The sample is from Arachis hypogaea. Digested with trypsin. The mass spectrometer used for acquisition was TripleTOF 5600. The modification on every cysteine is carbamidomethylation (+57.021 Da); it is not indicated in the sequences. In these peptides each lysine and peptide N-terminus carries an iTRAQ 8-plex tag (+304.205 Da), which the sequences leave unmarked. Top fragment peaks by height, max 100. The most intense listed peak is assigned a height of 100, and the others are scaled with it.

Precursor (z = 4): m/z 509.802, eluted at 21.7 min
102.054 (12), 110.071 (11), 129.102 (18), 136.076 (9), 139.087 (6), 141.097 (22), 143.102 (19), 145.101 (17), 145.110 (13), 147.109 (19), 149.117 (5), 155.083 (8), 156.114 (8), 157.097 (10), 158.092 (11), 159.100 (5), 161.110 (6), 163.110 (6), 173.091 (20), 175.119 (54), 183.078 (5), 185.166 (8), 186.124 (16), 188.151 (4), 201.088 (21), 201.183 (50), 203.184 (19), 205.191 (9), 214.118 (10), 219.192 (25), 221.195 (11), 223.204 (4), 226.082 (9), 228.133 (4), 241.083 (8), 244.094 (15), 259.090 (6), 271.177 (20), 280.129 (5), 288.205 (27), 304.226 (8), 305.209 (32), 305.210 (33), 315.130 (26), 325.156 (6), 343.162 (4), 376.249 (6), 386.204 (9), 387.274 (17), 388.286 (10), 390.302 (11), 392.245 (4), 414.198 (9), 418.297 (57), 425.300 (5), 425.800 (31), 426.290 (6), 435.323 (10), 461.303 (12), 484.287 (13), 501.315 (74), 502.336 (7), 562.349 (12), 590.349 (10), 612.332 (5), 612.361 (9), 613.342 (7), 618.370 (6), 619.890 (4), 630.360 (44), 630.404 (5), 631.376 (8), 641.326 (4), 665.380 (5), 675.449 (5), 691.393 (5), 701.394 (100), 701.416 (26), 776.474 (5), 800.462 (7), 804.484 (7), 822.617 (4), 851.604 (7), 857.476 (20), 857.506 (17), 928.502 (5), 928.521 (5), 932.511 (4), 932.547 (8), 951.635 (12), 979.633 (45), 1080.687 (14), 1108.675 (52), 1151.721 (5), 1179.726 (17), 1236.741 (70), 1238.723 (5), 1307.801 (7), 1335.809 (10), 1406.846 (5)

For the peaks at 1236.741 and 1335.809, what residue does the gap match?
They sit 99.068 apart, and that matches valine (V) (residue mass 99.068).

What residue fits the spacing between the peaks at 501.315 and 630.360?
The step is 129.045; glutamate (E) has residue mass 129.043 and matches it.

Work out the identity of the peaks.
y1 at 175.119 | y2 at 288.205 | y3 at 387.274 | y4 at 501.315 | y5 at 630.360 | y6 at 701.394 | y7 at 800.462 | y8 at 857.476 | y9 at 928.521 | b1 at 418.297 | b2++ at 425.800 | b3 at 979.633 | b4 at 1108.675 | b5 at 1179.726 | b6 at 1236.741 | b7 at 1335.809 | b8 at 1406.846 | y1-NH3 at 158.092 | y2-NH3 at 271.177 | y4-NH3 at 484.287 | a1 at 390.302 | a3 at 951.635 | a4 at 1080.687 | a5 at 1151.721 | int. GV-CO at 129.102 | int. GV at 157.097 | int. EA-CO at 173.091 | int. EA-H2O at 183.078 | int. NV-CO at 186.124 | int. EA at 201.088 | int. NV at 214.118 | int. EN-H2O at 226.082 | int. AGV at 228.133 | int. EN at 244.094 | int. AEN at 315.130 | int. ENV at 343.162 | int. VAEN at 414.198 | int. KE at 562.349 | int. KEE at 691.393 | immonium E at 102.054 | cleaved tag at 305.210

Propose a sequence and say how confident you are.
LKEEAGVAENVIR 0.99

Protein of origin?
Peroxisomal and mitochondrial division factor (Ahy_A07g031388, A0A445C3P1), residues 229 to 241; number of other genes with the same peptide: 3.

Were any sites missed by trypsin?
The count is 1, after K2.

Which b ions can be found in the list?
b1, b2, b3, b4, b5, b6, b7 and b8.

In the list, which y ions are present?
y1, y2, y3, y4, y5, y6, y7, y8 and y9.